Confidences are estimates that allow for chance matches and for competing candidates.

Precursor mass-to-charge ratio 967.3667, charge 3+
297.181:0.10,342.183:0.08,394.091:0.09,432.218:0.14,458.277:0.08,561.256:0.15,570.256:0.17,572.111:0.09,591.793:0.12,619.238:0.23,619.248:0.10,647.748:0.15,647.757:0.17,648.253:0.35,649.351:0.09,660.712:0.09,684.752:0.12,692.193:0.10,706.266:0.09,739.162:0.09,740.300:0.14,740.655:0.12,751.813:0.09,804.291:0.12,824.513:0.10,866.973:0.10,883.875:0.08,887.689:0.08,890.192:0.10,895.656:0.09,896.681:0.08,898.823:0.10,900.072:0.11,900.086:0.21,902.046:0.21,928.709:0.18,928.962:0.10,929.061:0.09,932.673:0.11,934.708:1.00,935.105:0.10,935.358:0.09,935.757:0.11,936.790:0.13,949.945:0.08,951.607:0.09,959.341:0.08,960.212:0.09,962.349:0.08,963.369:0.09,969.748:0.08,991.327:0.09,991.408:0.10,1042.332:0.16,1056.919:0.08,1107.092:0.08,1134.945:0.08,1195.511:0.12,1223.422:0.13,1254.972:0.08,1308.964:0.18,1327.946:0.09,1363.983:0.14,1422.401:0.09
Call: AAAAGLGHPAS[Phospho]PGGS[Phospho]EDGPPGS[Phospho]EEEDAAR
Estimated confidence: 0.80
Other contenders: none of these (0.20)
Annotated peaks:
934.708	precursor-H3PO4³⁺
619.238	y11²⁺
570.256	y11-H3PO4²⁺
1042.332	y19²⁺
561.256	y5
647.748	y12²⁺
432.218	y4
1223.422	y23²⁺
1195.511	b14
804.291	y15-H3PO4²⁺
1327.946	b27²⁺
649.351	b8
1056.919	b23-H3PO4²⁺
342.183	b5

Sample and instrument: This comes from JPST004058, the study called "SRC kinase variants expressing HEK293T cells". The biological material was derived from Homo sapiens. Sample conditions: strain: HEK293T; material: cell lysate; extract: TiO2 phosphopeptide enrichment. The peptides result from digestion with trypsin.